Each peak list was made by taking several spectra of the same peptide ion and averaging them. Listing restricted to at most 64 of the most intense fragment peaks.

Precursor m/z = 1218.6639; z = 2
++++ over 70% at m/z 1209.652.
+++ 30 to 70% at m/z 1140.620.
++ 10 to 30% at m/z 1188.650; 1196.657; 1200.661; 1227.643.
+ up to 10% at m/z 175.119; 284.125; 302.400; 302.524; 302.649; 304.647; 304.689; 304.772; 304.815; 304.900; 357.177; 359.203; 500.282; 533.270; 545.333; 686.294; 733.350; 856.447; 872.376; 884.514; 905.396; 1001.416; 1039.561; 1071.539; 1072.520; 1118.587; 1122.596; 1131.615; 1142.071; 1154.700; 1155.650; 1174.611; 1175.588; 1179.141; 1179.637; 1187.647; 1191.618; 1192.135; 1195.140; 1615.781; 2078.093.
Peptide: TRLEIATVPLDSGARPTLGEPSR
ID confidence: 0.90
Calculated monoisotopic mass: 2435.3132 Da; Share of listed intensity explained: 63%; Source protein: Uncharacterized lipoprotein YeaY (yeaY, P0AA91); Residues the ladder does not order: T1-E4, I5-V8, P9-D11, G13-R15, P16-E20, P21-S22
Explained peaks: 1209.652 = b11, 1140.620 = y11, 1227.643 = y12, 359.203 = y3, 1131.615 = b22^2, 1039.561 = b20^2, 500.282 = b4, 175.119 = y1, 856.447 = y8, 884.514 = b8, 2078.093 = b20, 1122.596 = y11-H2O, 284.125 = internal GEP

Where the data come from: Species of origin: Escherichia coli. Fragmentation | HCD.